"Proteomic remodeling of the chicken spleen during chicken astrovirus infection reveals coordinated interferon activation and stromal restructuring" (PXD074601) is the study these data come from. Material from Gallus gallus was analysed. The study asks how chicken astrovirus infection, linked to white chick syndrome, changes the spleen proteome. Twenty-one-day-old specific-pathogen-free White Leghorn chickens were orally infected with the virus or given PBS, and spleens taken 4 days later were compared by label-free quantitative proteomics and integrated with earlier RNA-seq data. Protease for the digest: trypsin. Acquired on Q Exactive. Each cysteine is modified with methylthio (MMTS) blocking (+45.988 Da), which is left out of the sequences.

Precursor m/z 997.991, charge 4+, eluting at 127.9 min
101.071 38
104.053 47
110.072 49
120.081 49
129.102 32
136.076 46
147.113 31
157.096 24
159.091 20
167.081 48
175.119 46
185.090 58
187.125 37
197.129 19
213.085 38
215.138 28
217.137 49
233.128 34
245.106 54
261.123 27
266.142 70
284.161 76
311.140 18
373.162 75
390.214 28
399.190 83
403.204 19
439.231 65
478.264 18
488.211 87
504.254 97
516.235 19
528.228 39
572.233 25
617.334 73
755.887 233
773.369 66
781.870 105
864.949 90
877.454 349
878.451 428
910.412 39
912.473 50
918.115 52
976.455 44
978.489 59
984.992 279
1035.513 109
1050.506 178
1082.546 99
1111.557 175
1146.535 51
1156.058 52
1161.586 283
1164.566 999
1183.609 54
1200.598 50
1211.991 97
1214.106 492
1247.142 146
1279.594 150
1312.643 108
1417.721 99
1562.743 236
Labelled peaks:
y1 +R	175.119
y3 +NN	403.204
y4 +T	504.254
y5 +L	617.334
y7 +PY	877.454
y7²⁺	439.231
y8 +T	978.489
y9 +G	1035.513
y10 +E	1164.566
y11 +D	1279.594
y14 +PSV	1562.743
y14²⁺	781.870
b4	488.211
b8	912.473
b11 +ITG	1183.609
b13 +PH	1417.721
b18²⁺	984.992
b19²⁺ +M	1050.506
b22²⁺ +LDV	1214.106
y10-H2O	1146.535
y14-NH3²⁺	773.369
b21-NH3²⁺	1156.058
PS-CO internal	157.096
PS-H2O internal	167.081
PS internal	185.090
VP internal	197.129
PD internal	213.085
TL internal	215.138
PY-CO internal	233.128
PY internal	261.123
VPS internal	284.161
DVPS internal	399.190
PSVDE internal	528.228
immonium Q	101.071
immonium M	104.053
immonium H	110.072
immonium Y	136.076
What it could be:
- RTDDLPTLITGPHPNQPDMLDVPSVDEGTPYLTNNR (confidence 90%)
Chemical formula: C171H270N48O60S | Theoretical neutral mass: 3987.9273 Da | Matched intensity: 65% | Backbone bonds with an ion: 16 of 35 | Protein: Fibronectin (FN1, P11722) | Protein positions: 2086-2121 | Species: Gallus gallus | Measured neutral mass: 3987.935 Da